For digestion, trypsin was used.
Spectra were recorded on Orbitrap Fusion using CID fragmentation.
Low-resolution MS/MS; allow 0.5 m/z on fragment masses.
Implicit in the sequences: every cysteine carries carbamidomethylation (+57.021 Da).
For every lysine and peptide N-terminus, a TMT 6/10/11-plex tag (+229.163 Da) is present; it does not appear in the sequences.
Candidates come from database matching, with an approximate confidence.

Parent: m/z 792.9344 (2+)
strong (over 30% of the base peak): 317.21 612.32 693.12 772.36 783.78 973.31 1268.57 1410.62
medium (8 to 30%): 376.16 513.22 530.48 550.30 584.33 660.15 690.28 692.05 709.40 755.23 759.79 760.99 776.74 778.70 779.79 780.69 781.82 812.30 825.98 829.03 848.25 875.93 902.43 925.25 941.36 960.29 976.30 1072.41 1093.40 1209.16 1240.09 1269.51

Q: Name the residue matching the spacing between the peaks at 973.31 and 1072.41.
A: Spacing 99.10 -> valine (V), residue mass 99.07.

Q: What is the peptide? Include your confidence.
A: SPVVPGEVVAMDR, 99%

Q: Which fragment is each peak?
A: 690.28 y6 | 973.31 y9 | 1072.41 y10 | 1268.57 y12 | 317.21 b1 | 513.22 b3 | 612.32 b4 | 709.40 b5 | 1093.40 b9 | 1410.62 b12 | 584.33 a4 | 783.78 p-18(2+) | 1269.51 y12 isotope

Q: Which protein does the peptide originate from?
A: Polypeptide N-acetylgalactosaminyltransferase 15 (GALNT15, Q8N3T1), residues 361 to 373.

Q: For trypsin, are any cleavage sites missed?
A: None were missed.

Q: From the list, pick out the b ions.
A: b1, b3, b4, b5, b9 and b12.